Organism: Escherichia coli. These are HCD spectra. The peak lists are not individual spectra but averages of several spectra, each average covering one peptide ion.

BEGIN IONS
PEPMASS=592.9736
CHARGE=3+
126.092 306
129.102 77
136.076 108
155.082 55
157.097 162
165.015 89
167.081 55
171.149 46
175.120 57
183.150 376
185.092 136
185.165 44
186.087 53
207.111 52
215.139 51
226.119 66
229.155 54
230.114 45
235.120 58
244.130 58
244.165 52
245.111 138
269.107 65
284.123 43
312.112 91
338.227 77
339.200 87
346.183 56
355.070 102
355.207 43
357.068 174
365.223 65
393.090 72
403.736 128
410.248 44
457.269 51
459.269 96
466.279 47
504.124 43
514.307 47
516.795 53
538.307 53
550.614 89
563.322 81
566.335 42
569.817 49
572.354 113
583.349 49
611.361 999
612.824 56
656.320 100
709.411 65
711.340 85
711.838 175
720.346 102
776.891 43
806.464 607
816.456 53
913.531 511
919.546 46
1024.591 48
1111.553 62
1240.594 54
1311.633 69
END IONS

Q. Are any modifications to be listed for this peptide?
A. Reportable modification: yes; dioxidation on C8.

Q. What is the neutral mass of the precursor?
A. 1775.899 Da, i.e. (m/z − 1.00728) × 3.

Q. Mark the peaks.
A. 175.12 (y1 +R) | 346.18 (y3 +NG) | 459.27 (y4 +L) | 572.35 (y5 +L) | 709.41 (y6 +H) | 355.21 (y6++) | 806.46 (y7 +P) | 403.74 (y7++) | 919.55 (y8 +I) | 185.09 (b2 +PS) | 167.08 (b2-H2O) | 157.10 (a2) | 339.20 (int PIQ)

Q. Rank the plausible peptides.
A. PSPIQAEC(+31.99)IPHLLNGR - 0.99